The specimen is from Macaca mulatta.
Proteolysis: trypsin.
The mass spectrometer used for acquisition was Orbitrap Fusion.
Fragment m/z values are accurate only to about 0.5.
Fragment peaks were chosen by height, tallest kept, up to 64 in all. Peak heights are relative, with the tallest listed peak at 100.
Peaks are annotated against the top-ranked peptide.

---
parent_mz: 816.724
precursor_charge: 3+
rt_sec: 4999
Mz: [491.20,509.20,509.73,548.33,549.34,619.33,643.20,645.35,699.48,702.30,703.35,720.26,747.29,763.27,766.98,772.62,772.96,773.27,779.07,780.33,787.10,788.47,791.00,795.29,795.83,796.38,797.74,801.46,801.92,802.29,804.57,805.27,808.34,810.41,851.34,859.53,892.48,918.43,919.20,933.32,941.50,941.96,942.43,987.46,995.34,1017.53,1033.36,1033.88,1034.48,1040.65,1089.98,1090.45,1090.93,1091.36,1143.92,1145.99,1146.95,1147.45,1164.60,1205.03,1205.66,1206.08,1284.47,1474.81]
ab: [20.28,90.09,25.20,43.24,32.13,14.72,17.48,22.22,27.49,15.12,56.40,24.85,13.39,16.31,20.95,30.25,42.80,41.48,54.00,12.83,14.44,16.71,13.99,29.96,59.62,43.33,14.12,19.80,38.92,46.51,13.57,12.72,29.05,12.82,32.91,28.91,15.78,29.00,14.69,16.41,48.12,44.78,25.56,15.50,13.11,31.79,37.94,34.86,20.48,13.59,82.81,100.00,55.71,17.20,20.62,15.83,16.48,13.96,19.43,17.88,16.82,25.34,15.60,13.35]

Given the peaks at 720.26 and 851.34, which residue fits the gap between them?
Gap of 131.08 observed, consistent with residue mass 131.04 for methionine (M).

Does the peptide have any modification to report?
Yes. What should be reported: a TMTpro tag on the N-terminus and carbamidomethylation on C9.

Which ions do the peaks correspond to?
720.26 y6 | 851.34 y7 +M | 1284.47 y11 | 643.20 y11^2 | 491.20 b1 +(tmtpro)-W | 619.33 b2 +Q | 747.29 b3 +Q | 804.57 b4 +G | 918.43 b5 +N | 1017.53 b6 +V | 1164.60 b7 +F | 1033.36 b15^2 | 1090.45 b16^2 +L | 772.96 b17^3 +H | 702.30 y6-H2O | 933.32 b13^2 or y8-NH3

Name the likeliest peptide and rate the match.
(tmtpro)-WQQGNVFSC(cam)SVMHEALHN - secure, 99%

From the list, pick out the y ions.
y6, y7 and y11.

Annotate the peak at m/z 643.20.
The ion y11^2 accounts for m/z 643.20: the last 11 residues (SCSVMHEALHN), charge 2+.

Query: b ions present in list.
b1, b2, b3, b4, b5, b6, b7, b15, b16 and b17.